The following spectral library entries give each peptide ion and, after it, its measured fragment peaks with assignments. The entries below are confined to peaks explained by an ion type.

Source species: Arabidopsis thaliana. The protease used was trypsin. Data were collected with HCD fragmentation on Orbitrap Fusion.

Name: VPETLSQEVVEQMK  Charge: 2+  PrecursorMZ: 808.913
129.102/195 = y1-H2O
147.113/201 = y1
169.133/249 = a2
197.129/324 = b2
199.108/238 = int PE-CO
227.103/624 = int PE
229.120/107 = int EV
231.096/89 = int ET
278.153/268 = y2
310.141/332 = int PET-H2O
326.172/210 = b3
328.151/564 = int PET
345.141/152 = int SQE
357.177/89 = int QEV
388.202/161 = y3-H2O
389.187/253 = y3-NH3
399.225/100 = a4
406.212/240 = y3
409.209/177 = b4-H2O
427.219/177 = b4
441.235/199 = int PETL
444.207/89 = int SQEV
517.248/144 = y4-H2O
535.255/513 = y4
609.327/73 = b6-H2O
634.323/455 = y5
733.393/344 = y6
750.376/362 = y13-H2O^2+
759.380/694 = y13^2+
862.436/372 = y7
866.428/100 = b8-H2O
884.442/271 = b8
973.466/193 = y8-NH3
983.504/236 = b9
990.493/303 = y8
1060.492/115 = y9-NH3
1077.528/999 = y9
1190.607/479 = y10
1291.659/530 = y11
1420.704/293 = y12
1517.738/112 = y13
Certainty: 0.99

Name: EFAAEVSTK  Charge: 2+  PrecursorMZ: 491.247
249.123/911 = a2
335.195/453 = y3
434.262/593 = y4
563.302/495 = y5
634.335/999 = y6
705.384/508 = y7
Certainty: 0.99

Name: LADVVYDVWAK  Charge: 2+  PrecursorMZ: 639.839
129.102/122 = y1-H2O
130.086/41 = y1-NH3
136.076/147 = imm. Y
147.112/142 = y1
157.133/616 = a2
159.091/83 = imm. W
185.128/444 = b2
187.108/311 = int DV-CO
215.102/120 = int DV
218.149/169 = y2
279.099/43 = int YD
300.156/999 = b3
314.172/118 = int DVV
371.230/282 = a4
378.167/333 = int VYD
385.209/76 = int ADVV
399.224/214 = b4
404.230/478 = y3
477.233/150 = int DVVY
503.299/189 = y4
564.246/52 = int YDVW
618.327/188 = y5
781.390/740 = y6
880.460/659 = y7
979.521/162 = y8
1094.552/410 = y9
1165.587/171 = y10
Certainty: 0.99

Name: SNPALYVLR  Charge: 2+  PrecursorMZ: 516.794
86.096/30 = imm. L/I
87.055/13 = imm. N
136.076/18 = imm. Y
141.102/232 = int PA-CO
158.093/11 = y1-NH3
169.097/367 = int PA
174.087/66 = a2
175.119/156 = y1
184.072/21 = b2-H2O
185.056/140 = b2-NH3
202.082/332 = b2
249.160/11 = int LY-CO
263.139/11 = int YV
271.177/47 = y2-NH3
277.155/22 = int LY
282.109/87 = b3-NH3
282.182/123 = int PAL
288.203/60 = y2
299.135/48 = b3
342.178/18 = a4
348.192/14 = int ALY
353.146/109 = b4-NH3
370.173/50 = b4
370.245/16 = y3-NH3
376.224/18 = int LYV
387.272/147 = y3
416.258/705 = y7^2+
445.245/57 = int PALY
466.229/17 = b5-NH3
508.284/32 = p-NH3^2+
533.308/19 = y4-NH3
544.313/36 = int PALYV
550.335/582 = y4
663.419/782 = y5
734.455/599 = y6
814.481/24 = y7-NH3
831.507/999 = y7
Certainty: 0.99

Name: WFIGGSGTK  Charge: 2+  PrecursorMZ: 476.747
84.080/104 = imm. K-NH3
86.096/252 = imm. L/I
120.080/175 = imm. F
129.102/108 = y1-H2O
130.086/97 = y1-NH3
147.112/158 = y1
159.091/644 = imm. W
230.150/35 = y2-H2O
248.160/67 = y2
305.182/113 = y3
306.159/531 = a2
334.154/174 = b2
392.214/67 = y4
449.235/132 = y5
468.233/211 = p-NH3^2+
488.248/77 = y6-H2O
506.256/669 = y6
601.329/70 = y7-H2O
619.339/999 = y7
748.391/50 = y8-H2O
766.406/535 = y8
Certainty: 0.99